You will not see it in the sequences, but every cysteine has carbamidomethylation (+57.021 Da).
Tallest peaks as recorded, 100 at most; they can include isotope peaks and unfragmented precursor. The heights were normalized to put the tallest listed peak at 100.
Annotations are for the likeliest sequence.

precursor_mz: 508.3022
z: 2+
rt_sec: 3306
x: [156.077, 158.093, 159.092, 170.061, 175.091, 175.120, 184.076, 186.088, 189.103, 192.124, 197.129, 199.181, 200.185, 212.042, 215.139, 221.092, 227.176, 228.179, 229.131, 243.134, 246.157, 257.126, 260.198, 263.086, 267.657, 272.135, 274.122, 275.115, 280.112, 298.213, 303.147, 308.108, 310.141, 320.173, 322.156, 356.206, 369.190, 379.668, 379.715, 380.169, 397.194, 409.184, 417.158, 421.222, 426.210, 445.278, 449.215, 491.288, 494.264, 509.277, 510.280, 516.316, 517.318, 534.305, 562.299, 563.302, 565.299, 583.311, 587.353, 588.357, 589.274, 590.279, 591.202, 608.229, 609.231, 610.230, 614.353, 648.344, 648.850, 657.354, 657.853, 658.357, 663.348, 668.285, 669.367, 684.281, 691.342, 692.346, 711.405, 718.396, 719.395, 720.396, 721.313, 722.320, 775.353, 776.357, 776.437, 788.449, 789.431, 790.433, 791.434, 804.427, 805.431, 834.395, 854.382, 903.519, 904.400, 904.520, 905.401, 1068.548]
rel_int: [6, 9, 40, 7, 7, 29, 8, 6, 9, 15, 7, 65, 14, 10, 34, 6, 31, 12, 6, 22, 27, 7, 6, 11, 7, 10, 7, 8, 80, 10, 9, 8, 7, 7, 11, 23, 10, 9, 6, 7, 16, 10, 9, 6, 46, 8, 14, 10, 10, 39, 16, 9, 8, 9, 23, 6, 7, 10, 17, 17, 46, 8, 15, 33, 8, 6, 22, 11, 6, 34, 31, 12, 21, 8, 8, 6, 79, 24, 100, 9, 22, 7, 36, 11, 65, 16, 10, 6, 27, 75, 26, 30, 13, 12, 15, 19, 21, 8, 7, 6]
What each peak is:
260.198 y2
445.278 y4
516.316 y5
587.353 y6
718.396 y7
789.431 y8
227.176 b2
298.213 b3
199.181 a2
200.185 a2 iso1
228.179 b2 iso1
Putative IDs:
1. ILAMAAGQLK (strong)
Formula: C45H82N12O12S
Calculated mass: 1014.5896 Da
Error: +0.3 ppm
Explained intensity: 11%
Cleavages seen: 6 of 9
Protein match: Putative ABC transporter (CrMRP2, Q50JT7)
Taxon: Chlamydomonas reinhardtii
Residues whose order the peaks leave open: G7-Q8, L9-K10

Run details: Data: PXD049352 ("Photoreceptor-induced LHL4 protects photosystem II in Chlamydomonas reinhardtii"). The sample under study is from Chlamydomonas reinhardtii. Protein cleavage by trypsin. Tandem mass spectra were obtained on Orbitrap Exploris 480.